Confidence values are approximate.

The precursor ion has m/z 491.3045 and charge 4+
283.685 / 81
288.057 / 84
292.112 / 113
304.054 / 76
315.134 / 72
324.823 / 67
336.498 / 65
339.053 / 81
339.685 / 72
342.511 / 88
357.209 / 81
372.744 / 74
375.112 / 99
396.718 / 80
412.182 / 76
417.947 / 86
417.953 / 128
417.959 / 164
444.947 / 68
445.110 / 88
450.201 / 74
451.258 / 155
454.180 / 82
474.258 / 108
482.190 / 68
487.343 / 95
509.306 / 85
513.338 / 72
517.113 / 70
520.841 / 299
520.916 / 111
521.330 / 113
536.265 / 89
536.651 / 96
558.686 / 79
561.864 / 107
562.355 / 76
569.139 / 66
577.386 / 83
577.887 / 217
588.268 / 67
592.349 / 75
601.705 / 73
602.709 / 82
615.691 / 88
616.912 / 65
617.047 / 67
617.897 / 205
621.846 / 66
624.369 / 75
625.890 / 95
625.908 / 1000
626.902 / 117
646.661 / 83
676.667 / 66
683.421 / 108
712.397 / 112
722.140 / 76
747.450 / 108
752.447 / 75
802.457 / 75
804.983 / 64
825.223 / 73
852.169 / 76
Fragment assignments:
396.718	b7-NH3 2+
509.306	int. PLGIQ
520.841	y9 2+
536.651	y14 3+
577.386	y10 2+
617.047	y16 3+
625.908	y11 2+
683.421	y12 2+
712.397	b6
747.450	y13 2+
Top candidate: IKINQDPLGIQGRRILK, strong, 90%
Precursor mass error: -0.5 ppm
Intensity explained: 30%
Protein: Alpha-N-acetylgalactosaminidase (Naga, Q9QWR8)
Location: 303-319

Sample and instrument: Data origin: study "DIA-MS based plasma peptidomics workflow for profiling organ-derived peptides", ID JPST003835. Taxon: Mus musculus. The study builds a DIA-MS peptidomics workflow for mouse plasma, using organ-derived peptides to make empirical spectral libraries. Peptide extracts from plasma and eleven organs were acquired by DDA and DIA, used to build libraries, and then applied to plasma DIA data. Conditions of this sample: material: liver; extract: endogenous peptide extract. No protease digestion was performed before the peptides were measured. For these measurements the instrument was timsTOF HT.